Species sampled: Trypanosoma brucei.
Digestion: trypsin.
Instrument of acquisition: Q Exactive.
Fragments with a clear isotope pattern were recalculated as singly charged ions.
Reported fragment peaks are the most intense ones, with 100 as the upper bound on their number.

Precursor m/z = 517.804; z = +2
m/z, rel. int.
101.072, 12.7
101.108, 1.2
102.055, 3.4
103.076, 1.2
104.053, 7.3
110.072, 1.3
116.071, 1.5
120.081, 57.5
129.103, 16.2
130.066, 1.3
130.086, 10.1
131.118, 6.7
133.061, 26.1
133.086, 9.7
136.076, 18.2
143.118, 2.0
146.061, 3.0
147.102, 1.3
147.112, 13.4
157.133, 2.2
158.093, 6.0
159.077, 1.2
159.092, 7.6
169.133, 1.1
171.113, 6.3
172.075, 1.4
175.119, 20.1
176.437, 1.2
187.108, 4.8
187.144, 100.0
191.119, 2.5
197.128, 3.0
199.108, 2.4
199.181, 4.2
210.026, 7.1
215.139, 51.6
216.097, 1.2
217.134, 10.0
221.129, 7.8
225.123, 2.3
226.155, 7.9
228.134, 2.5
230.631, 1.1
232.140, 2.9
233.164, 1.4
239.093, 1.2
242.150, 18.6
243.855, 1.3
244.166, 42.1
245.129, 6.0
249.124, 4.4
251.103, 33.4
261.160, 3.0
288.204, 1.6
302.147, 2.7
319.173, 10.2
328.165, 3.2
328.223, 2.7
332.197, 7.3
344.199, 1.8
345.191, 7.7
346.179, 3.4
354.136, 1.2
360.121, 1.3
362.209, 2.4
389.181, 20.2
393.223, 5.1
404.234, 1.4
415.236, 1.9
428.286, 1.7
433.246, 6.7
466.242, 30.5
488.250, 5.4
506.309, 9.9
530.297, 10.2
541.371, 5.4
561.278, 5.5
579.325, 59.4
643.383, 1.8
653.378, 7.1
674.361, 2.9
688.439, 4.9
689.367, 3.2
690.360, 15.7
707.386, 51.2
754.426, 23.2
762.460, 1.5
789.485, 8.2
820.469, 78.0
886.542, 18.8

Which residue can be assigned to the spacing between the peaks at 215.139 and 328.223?
Difference 113.084, in line with leucine or isoleucine (L/I) (residue mass 113.084).

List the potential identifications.
TLLQLFSGR, probability 0.99

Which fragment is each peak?
101.072 is Imm-Q, 120.081 is Imm-F, 158.093 is y1-NH3, 175.119 is y1, 187.144 is a2, 197.128 is b2-H2O, 215.139 is b2, 232.140 is y2, 233.164 is internal LF-CO, 242.150 is internal LQ, 261.160 is internal LF, 302.147 is y3-NH3, 319.173 is y3, 328.223 is b3, 345.191 is y6-H2O 2+, 466.242 is y4, 579.325 is y5, 689.367 is y6-H2O, 690.360 is y6-NH3, 707.386 is y6, 820.469 is y7

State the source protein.
Vacuolar protein sorting-associated protein 45, putative (Tb10.6k15.3990, Q38AS9), residues 484 to 492.